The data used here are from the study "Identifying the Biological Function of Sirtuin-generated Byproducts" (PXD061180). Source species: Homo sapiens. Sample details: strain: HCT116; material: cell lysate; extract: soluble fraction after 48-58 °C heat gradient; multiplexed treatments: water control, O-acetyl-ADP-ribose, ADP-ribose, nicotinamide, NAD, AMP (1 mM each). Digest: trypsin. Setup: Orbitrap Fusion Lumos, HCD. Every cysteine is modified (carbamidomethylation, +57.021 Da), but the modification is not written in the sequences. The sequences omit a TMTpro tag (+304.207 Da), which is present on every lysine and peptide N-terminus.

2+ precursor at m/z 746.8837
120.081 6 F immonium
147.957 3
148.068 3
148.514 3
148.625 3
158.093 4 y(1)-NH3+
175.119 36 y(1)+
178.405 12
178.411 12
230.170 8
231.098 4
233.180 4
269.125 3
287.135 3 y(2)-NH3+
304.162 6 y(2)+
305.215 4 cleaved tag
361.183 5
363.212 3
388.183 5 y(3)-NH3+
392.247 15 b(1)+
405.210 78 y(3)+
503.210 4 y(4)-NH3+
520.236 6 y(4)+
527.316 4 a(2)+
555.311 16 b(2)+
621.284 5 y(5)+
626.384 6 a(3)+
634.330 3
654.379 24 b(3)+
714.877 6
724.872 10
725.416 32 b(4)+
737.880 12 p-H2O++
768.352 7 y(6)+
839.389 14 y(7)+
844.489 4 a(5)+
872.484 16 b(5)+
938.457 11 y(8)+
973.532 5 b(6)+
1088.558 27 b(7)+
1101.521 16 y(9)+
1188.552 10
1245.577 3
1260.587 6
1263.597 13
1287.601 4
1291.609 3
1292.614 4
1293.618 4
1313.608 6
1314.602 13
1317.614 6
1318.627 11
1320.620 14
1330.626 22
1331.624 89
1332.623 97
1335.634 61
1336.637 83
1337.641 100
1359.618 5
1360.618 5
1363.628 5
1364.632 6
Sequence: SYVAFTDTER [0.99]
Chemical formula: C60[13C]7H102N14[15N]2O22; Explained intensity: 36%; Bond coverage: 9 of 9; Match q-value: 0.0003